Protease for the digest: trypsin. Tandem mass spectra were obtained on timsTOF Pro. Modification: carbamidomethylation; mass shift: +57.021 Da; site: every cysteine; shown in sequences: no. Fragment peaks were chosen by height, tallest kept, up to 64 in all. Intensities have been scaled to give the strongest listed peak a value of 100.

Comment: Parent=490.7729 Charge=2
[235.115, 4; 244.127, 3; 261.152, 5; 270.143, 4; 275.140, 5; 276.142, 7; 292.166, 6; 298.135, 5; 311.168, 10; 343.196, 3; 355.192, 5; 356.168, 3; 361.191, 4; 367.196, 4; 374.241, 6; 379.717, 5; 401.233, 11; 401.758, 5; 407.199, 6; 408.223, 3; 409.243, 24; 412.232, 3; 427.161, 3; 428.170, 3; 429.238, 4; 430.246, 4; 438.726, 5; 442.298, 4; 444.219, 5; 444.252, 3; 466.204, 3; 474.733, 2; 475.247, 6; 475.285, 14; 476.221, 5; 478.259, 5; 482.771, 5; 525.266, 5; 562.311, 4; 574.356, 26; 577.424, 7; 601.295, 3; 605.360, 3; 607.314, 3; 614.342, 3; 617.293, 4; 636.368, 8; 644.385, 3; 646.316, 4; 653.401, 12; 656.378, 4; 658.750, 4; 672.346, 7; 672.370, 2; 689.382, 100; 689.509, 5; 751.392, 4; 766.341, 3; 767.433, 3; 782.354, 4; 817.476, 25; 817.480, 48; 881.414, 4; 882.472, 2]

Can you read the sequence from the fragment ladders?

A neutral mass of 979.531 Da follows from the precursor at m/z 490.7729 with charge 2+.

y fragments, read from the C-terminus, starting with one water and one proton (19.018):
y 261.152: +242.134 = a mass that would fit E + L/I, or K + N
y 374.241: +113.089 = L/I
y 475.285: +101.044 = T
y 574.356: +99.071 = V
y 689.382: +115.026 = D
y 817.476: +128.094 = K
Interval from the last y ion to the full peptide (MH+): 163.06 = Y

b series read N-terminus first; origin at a proton (1.007):
b2 292.166: +291.159 = a mass that would fit K + Y
b3 407.199: +115.033 = D
b5 607.314: +200.115 = a mass that would fit L/I + S, or T + V

What the steps support is YKDVTL[242.134 Da]; they leave the rest open. Any L could be I.

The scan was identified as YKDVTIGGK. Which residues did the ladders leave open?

GGK weighs 242.138, for the gap of 242.134.
The peptide's calculated mass is 979.534 Da.

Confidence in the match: 99%
Fragment matches:
  261.152 y3
  374.241 y4
  475.285 y5
  574.356 y6
  689.382 y7
  817.476 y8
  409.243 y8²⁺
  292.166 b2
  407.199 b3
  607.314 b5
  244.127 y3-NH3
  672.346 y7-NH3
  275.140 b2-NH3
  343.196 KDV internal